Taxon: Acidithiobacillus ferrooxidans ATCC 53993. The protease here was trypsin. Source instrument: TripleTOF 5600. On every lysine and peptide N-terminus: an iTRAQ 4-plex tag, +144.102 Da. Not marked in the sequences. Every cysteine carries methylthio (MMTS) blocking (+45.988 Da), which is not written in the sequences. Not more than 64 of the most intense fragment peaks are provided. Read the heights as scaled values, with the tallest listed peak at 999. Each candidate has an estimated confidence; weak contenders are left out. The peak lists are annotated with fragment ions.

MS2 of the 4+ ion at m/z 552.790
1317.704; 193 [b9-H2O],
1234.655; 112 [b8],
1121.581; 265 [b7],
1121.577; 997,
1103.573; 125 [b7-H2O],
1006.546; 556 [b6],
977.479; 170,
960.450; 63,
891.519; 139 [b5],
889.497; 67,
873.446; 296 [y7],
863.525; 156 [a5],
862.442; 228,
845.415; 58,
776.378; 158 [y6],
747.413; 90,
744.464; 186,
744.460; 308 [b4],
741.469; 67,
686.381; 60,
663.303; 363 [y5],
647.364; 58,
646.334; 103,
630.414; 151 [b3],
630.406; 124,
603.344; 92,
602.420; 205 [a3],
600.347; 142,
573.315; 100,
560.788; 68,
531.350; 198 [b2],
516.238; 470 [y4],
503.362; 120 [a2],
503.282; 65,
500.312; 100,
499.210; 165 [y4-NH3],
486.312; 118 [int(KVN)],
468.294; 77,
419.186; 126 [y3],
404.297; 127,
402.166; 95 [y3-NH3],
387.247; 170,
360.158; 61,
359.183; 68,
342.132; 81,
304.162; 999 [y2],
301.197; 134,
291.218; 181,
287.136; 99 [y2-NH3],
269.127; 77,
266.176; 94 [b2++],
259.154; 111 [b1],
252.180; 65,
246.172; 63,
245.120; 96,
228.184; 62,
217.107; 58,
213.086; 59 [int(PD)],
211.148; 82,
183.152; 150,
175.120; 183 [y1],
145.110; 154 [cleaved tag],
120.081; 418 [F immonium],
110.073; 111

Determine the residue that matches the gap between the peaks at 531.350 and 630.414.
Observed 99.064, residue mass 99.068, matched to valine (V).

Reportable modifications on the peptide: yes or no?
Negative.

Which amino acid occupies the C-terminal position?
Residue: arginine (R).

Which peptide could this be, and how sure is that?
NKVNFDDLTPLFPDER
Assignment confidence: 0.99

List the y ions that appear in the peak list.
y1, y2, y3, y4, y5, y6 and y7.

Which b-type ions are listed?
b1, b2, b3, b4, b5, b6, b7 and b8.